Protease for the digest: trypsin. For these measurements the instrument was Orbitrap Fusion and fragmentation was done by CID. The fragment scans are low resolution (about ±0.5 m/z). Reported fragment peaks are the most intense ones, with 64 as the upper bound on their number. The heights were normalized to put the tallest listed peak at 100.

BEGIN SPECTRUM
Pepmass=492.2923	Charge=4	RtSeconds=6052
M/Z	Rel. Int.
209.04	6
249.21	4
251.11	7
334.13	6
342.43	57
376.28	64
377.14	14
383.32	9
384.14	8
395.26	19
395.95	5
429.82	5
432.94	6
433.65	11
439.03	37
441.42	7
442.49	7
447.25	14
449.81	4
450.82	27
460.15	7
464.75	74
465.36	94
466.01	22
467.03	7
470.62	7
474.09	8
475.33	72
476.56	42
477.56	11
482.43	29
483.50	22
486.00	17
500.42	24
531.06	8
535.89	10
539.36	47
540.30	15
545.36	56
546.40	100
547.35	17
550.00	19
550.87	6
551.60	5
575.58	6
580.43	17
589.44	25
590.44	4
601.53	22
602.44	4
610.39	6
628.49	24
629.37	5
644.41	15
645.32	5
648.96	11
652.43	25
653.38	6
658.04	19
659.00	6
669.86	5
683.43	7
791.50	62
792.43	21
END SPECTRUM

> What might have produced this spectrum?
{"[+229.1629]-VLSVHTDPVHLYK[+229.1629]": "secure"}

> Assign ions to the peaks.
y1 at 376.28 | y2 at 539.36 | y3 at 652.43 | y8²⁺ at 601.53 | y9²⁺ at 669.86 | y9³⁺ at 447.25 | b2 at 442.49 | b4 at 628.49 | b5²⁺ at 383.32 | b6²⁺ at 433.65 | b9²⁺ at 589.44 | b10²⁺ at 658.04 | b10³⁺ at 439.03 | b4-H2O at 610.39 | b7-H2O²⁺ at 482.43 | b9-H2O²⁺ at 580.43 | b10-H2O²⁺ at 648.96 | y4²⁺ or y8-H2O³⁺ at 395.26 | y1+i at 377.14 | y2+i at 540.30 | b4+i at 629.37 | y3+i at 653.38

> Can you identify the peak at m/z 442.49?
The signal at m/z 442.49 corresponds to b2, namely the first 2 residues (VL), charge 1+.

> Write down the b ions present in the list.
b2, b4, b5, b6, b9 and b10.

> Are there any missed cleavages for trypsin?
None present.

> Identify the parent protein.
Ras GTPase-activating-like protein IQGAP3 (IQGAP3, Q86VI3), residues 1068 to 1080.